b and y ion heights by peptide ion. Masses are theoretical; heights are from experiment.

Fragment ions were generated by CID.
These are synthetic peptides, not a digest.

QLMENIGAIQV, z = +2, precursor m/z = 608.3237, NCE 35
242.1499 22 b2
246.1448 43 y2
359.2289 25 y3
373.1904 6 b3
430.2660 3 y4
487.2875 51 y5
502.2330 10 b4
616.2759 3 b5
714.4145 8 y7
729.3600 49 b6
786.3815 6 b7
843.4570 7 y8
857.4186 75 b8
970.5026 100 b9
974.4976 3 y9
1098.5612 4 b10

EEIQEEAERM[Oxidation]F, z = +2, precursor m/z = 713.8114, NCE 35
259.0925 9 b2
313.1216 16 y2
335.1549 1 y5^2
372.1765 7 b3
399.6762 2 y6^2
464.1975 3 y7^2
469.2228 42 y3
500.2351 12 b4
528.2267 11 y8^2
557.7542 15 b9^2
584.7688 19 y9^2
598.2654 36 y4
629.2777 14 b5
631.2719 100 b10^2
649.2901 15 y10^2
669.3025 49 y5
758.3203 6 b6
798.3451 27 y6
829.3574 8 b7
927.3876 31 y7
958.4000 11 b8
1055.4463 18 y8
1114.5011 17 b9
1168.5303 7 y9
1261.5365 3 b10

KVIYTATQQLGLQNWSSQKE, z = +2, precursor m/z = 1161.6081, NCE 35
341.2547 6 b3
404.2140 5 y3
491.2460 23 y4
504.3181 17 b4
578.2780 60 y5
602.3402 1 b11^2
605.3657 16 b5
645.3279 3 y11^2
676.4028 29 b6
709.3572 2 y12^2
764.3574 45 y6
773.3864 4 y13^2
777.4505 26 b7
859.4288 8 y15^2
878.4003 86 y7
905.5091 48 b8
916.4887 9 b16^2
991.4843 21 y17^2
1006.4589 75 y8
1024.0339 4 b18^2
1033.5676 67 b9
1088.0814 10 b19^2
1097.5605 8 y19^2
1119.5430 41 y9
1146.6517 100 b10

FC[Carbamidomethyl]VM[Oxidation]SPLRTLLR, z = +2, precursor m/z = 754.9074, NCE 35
288.2030 10 y2
308.1064 50 b2
386.2636 5 y6^2
401.2871 16 y3
407.1747 20 b3
434.7900 34 y7^2
478.3060 43 y8^2
502.3347 33 y4
504.2437 6 b8^2
551.8237 12 y9^2
554.2101 11 b4
601.3579 21 y10^2
611.3096 12 b10^2
641.2422 36 b5
658.4359 9 y5
667.8516 4 b11^2
738.2949 39 b6
771.5200 2 y6
851.3790 75 b7
868.5727 12 y7
955.6047 11 y8
1007.4801 22 b8
1102.6401 5 y9
1108.5278 10 b9
1201.7085 5 y10
1221.6118 17 b10
1334.6959 100 b11
1361.7391 5 y11